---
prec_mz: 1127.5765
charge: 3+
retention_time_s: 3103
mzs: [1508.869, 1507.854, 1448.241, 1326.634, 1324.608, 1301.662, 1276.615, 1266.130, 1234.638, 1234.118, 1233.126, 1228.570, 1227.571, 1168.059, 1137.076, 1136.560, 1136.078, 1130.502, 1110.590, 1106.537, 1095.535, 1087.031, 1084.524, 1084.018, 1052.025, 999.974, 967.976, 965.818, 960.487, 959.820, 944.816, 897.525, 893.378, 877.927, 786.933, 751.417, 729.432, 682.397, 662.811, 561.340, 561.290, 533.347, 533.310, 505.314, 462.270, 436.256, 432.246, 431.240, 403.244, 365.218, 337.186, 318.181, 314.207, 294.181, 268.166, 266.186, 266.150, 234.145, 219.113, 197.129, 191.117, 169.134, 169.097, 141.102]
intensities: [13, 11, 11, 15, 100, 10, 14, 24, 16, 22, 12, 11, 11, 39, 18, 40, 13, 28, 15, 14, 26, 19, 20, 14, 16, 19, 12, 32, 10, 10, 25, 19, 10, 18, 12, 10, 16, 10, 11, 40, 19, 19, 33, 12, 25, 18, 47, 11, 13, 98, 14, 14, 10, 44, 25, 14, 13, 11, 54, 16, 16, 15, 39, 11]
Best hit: AFVPAPPVAPVPAPAPM[Oxidation]PPVHPPPPMEDEPTSK - probable, 90%
Modifications: oxidation on M17
Explained intensity: 60%
Protein's organism: Homo sapiens
Residues the ladder does not order: A1-F2, P4-A5, P6-V8, P10-V11, P12-A13, P14-A15, P16-M17, P18-H21, P24-D28, P30-T31, S32-K33
Labelled peaks: 1324.608 y12, 365.218 int. VPAP, 219.113 b2, 432.246 y4, 294.181 int. PPV, 561.340 int. PPVAPV, 1168.059 y22^2, 533.310 int. PAPPVA, 1130.502 y10, 462.270 int. PAPPV, 268.166 int. VPA, 1266.130 y24^2, 1234.118 y24-64^2, 1084.524 y20^2 M+1, 561.290 y5, 999.974 y18^2, 877.927 y16^2, 191.117 a2, 1052.025 y20-64^2, 337.186 int. PAPA, 318.181 b3, 1084.018 y20^2, 266.150 int. PAP, 967.976 y18-64^2, 1448.241 y28^2, 662.811 y12^2, 1228.570 y11 M+1, 234.145 y2, 1227.571 y11, 431.240 int. PPVH, 1301.662 y25^2

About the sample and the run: Sample origin: Homo sapiens. Experimental condition: clinical group: histologically normal; time: adult; material: monocytes; extract: basic reversed-phase peptide fractionation; method: basic reversed-phase fractionation, LTQ Orbitrap Elite; fraction: 02. Fragmentation mode: HCD.